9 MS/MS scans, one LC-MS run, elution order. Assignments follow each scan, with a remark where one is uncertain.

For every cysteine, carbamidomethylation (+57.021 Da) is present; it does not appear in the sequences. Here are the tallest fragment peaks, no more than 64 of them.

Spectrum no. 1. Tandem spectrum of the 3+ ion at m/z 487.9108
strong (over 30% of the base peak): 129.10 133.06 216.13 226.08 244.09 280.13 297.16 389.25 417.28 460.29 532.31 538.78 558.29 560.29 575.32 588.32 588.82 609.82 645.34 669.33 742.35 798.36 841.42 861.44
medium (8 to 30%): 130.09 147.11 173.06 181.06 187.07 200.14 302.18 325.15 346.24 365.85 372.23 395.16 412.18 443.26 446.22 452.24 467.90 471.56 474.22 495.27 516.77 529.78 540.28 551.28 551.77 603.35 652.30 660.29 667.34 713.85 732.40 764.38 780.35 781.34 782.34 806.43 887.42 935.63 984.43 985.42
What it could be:
1. ENVSK[Carbamyl]EEADAAKK 85%
2. something else 15%
Modifications: carbamylation on K5; Calculated mass: 1460.7107 Da; Matched intensity: 34%
Peaks accounted for:
- 129.10: y1-H2O
- 130.09: y1-NH3
- 147.11: y1
- 226.08: b2-H2O
- 244.09: b2
- 302.18: y6++
- 325.15: b3-H2O
- 346.24: y3
- 412.18: b4-H2O
- 417.28: y4
- 516.77: y9++
- 532.31: y5
- 551.28: y10-H2O++
- 551.77: y10-NH3++
- 560.29: y10++
- 603.35: y6
- 609.82: y11++
- 732.40: y7
- 861.44: y8

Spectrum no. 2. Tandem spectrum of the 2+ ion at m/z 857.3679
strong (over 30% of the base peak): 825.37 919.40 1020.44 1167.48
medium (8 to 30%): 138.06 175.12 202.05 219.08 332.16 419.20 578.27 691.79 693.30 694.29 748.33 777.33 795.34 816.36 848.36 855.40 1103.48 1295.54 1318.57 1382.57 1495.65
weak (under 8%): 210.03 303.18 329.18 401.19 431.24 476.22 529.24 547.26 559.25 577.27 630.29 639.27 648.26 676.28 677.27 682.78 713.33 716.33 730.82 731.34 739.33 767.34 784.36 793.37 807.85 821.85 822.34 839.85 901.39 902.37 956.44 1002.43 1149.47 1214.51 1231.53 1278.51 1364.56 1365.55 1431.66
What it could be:
1. AMLSQM[Dioxidation]TPEDM[Oxidation]QQR 70%
2. AM[Dioxidation]LSQMTPEDM[Oxidation]QQR 20%
3. something else 10%
The fragments leave the site open.
Peaks accounted for (best match):
- 175.12: y1
- 303.18: y2
- 329.18: internal LSQ
- 332.16: internal MLS
- 431.24: y3
- 578.27: y4
- 676.28: b6-H2O
- 677.27: b6-NH3
- 693.30: y5
- 694.29: b6
- 767.34: a7
- 777.33: b7-H2O
- 795.34: b7
- 821.85: y13++
- 822.34: y6
- 825.37: p-CH4SO++
- 848.36: p-H2O++
- 855.40: y7-CH4SO
- 901.39: y7-H2O
- 902.37: y7-NH3
- 919.40: y7
- 956.44: y8-CH4SO
- 1002.43: y8-H2O
- 1020.44: y8

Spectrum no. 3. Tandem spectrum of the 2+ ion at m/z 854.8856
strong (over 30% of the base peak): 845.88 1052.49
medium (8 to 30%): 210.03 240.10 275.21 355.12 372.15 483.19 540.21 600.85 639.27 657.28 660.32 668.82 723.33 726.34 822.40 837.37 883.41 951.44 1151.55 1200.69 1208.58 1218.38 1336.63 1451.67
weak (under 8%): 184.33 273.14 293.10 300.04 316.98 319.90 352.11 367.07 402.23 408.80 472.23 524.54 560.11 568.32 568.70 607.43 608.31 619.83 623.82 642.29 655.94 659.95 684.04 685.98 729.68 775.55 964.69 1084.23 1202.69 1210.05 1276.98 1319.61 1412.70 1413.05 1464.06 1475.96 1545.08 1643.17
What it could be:
1. EQDQGVTEVDW[Dioxidation]DKK 90%
Modifications: dioxidation on W11; Calculated mass: 1707.7588 Da; Matched intensity: 55%
Peaks accounted for:
- 240.10: b2-H2O
- 275.21: y2
- 355.12: b3-H2O
- 372.15: internal QDQ
- 483.19: b4-H2O
- 540.21: b5-H2O
- 608.31: y4
- 639.27: b6-H2O
- 657.28: b6
- 660.32: y11-NH3++
- 668.82: y11++
- 723.33: y5
- 726.34: y12++
- 822.40: y6
- 845.88: p-H2O++
- 951.44: y7
- 1052.49: y8
- 1151.55: y9
- 1208.58: y10
- 1319.61: y11-NH3
- 1336.63: y11
- 1451.67: y12

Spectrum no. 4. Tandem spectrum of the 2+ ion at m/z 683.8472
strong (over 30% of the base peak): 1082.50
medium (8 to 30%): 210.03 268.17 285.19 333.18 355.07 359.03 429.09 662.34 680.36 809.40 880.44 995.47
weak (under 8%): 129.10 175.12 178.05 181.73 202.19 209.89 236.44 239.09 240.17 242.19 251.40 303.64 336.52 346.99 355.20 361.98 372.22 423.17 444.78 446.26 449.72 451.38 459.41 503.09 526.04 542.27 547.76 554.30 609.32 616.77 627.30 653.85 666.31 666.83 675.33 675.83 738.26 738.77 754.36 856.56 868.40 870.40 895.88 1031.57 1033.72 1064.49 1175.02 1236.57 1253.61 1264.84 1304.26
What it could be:
1. LK[Carbamyl]SDAEAYLGEK 90%
Modifications: carbamylation on K2; Calculated mass: 1365.6776 Da; Matched intensity: 56%
Peaks accounted for:
- 129.10: y1-H2O
- 268.17: b2-NH3
- 285.19: b2
- 333.18: y3
- 355.20: b3-NH3
- 372.22: b3
- 446.26: y4
- 609.32: y5
- 627.30: y11++
- 675.33: p-NH3++
- 680.36: y6
- 809.40: y7
- 880.44: y8
- 995.47: y9
- 1064.49: y10-H2O
- 1082.50: y10
- 1236.57: y11-NH3
- 1253.61: y11

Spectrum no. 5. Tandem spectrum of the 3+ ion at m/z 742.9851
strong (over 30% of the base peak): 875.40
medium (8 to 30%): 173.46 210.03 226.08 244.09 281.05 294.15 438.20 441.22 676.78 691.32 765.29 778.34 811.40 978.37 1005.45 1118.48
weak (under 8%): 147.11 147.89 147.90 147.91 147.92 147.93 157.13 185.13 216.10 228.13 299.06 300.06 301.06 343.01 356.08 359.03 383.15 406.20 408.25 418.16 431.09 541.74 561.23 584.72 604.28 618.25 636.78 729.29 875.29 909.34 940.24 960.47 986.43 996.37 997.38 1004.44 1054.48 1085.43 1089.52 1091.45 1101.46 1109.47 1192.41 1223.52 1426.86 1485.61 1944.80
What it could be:
1. LAMDNGM[Dioxidation]SGSLNEPSSYFM[Oxidation]K 65%
2. LAM[Dioxidation]DNGMSGSLNEPSSYFM[Oxidation]K 25%
The fragments leave the site open.
Peaks accounted for (best match):
- 147.11: y1
- 157.13: a2
- 185.13: b2
- 216.10: internal NE-CO
- 226.08: internal NE-H2O
- 228.13: internal LN
- 244.09: internal NE
- 294.15: y2
- 406.20: y7-CH4SO++
- 438.20: y7++
- 441.22: y3
- 604.28: y4
- 691.32: y5
- 765.29: b7
- 778.34: y6
- 811.40: y7-CH4SO
- 875.40: y7
- 909.34: b9
- 978.37: b10-H2O
- 986.43: y8-H2O
- 996.37: b10
- 997.38: b10 13C
- 1004.44: y8
- 1054.48: y9-CH4SO
- 1091.45: b11-H2O
- 1101.46: y9-NH3
- 1109.47: b11
- 1118.48: y9
- 1223.52: b12

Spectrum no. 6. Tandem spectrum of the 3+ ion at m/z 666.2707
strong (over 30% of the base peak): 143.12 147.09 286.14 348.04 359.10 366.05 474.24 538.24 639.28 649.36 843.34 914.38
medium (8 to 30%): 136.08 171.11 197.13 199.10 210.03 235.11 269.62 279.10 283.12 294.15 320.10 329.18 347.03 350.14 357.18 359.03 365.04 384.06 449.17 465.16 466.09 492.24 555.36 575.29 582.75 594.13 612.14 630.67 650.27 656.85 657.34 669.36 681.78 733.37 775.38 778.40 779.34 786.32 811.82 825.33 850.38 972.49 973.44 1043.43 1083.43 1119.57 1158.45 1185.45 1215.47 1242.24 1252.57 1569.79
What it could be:
1. GLDAYDFGDEAGM[Oxidation]TPM[Dioxidation]MK 50%
2. GLDAYDFGDEAGM[Oxidation]TPMM[Dioxidation]K 40%
The fragments leave the site open.
Peaks accounted for (best match):
- 136.08: imm Y
- 143.12: a2
- 171.11: b2
- 235.11: internal AY
- 269.62: y4++
- 279.10: internal YD
- 286.14: b3
- 329.18: a4
- 350.14: internal DAY
- 357.18: b4
- 449.17: internal FGDE
- 465.16: internal DAYD
- 538.24: y4
- 639.28: y5
- 681.78: y12++
- 779.34: y7-CH4SO
- 786.32: y6
- 811.82: y14-H2O++
- 825.33: y7-H2O
- 843.34: y7
- 850.38: y8-CH4SO
- 914.38: y8
- 1043.43: y9
- 1083.43: b10
- 1158.45: y10
- 1215.47: y11

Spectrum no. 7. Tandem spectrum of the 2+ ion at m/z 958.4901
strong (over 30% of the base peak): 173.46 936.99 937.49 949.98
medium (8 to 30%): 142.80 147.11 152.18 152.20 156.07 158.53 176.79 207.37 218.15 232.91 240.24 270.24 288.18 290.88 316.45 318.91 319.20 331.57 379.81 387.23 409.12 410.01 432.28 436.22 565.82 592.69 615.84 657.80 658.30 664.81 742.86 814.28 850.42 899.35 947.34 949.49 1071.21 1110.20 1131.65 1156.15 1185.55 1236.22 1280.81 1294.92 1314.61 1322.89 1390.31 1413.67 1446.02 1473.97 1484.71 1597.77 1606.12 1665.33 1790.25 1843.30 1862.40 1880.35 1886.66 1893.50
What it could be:
1. [Carbamyl]-LAAEEATNRADEVALTAK 30%
2. something else 70%
Peaks accounted for:
- 147.11: y1
- 218.15: y2
- 319.20: y3
- 432.28: y4
- 657.80: b12++
- 658.30: b12++ 13C
- 742.86: b14++
- 949.49: p-H2O++
- 949.98: p-NH3++
- 1185.55: b11
- 1314.61: b12
- 1413.67: b13
- 1484.71: b14
- 1597.77: b15

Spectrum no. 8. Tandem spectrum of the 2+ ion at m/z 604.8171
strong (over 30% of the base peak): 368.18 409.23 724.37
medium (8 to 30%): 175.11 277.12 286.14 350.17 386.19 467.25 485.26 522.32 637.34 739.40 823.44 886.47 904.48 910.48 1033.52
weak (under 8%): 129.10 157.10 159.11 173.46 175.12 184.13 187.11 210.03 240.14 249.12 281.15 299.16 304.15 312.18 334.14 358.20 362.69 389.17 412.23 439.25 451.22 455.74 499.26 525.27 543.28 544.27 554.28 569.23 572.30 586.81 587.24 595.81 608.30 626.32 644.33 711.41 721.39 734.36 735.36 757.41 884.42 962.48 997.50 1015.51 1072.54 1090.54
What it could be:
1. EGDKITLFEGV with an M+1 precursor 99%
Modifications: none; Calculated mass: 1206.6132 Da; Matched intensity: 20%
Peaks accounted for:
- 157.10: y2-H2O
- 175.11: y2
- 286.14: y3-H2O
- 304.15: y3
- 451.22: y4
- 525.27: b5-H2O
- 543.28: b5
- 626.32: b6-H2O
- 644.33: b6
- 739.40: b7-H2O
- 757.41: b7
- 886.47: b8-H2O
- 904.48: b8
- 1015.51: b9-H2O
- 1033.52: b9
- 1072.54: b10-H2O
- 1090.54: b10

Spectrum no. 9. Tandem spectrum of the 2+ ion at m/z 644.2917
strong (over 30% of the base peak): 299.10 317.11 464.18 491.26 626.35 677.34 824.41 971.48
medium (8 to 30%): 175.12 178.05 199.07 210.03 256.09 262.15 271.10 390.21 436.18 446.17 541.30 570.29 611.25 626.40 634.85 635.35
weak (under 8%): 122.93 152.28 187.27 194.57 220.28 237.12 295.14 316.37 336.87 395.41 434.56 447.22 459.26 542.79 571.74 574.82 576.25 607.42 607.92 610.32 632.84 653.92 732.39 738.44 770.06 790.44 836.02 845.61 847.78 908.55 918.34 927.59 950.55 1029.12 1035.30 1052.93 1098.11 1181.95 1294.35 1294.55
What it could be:
1. [Carbamyl]-GSEFFWTQSR 85%
2. something else 15%
Modifications: carbamylation on the N-terminus; Calculated mass: 1286.5680 Da; Matched intensity: 54%
Peaks accounted for:
- 175.12: y1
- 262.15: y2
- 295.14: internal FF
- 299.10: b3-H2O
- 317.11: b3
- 390.21: y3
- 436.18: a4
- 446.17: b4-H2O
- 464.18: b4
- 491.26: y4
- 611.25: b5
- 677.34: y5
- 824.41: y6
- 971.48: y7

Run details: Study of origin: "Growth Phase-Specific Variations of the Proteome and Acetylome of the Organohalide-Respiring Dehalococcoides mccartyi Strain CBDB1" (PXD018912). Sample source (organism): Dehalococcoides mccartyi CBDB1. The sample: strain: CBDB1; material: cells; medium: carbonate-buffered synthetic medium with acetate, hydrogen and 1,2,3-trichlorobenzene. The proteins underwent trypsin digestion.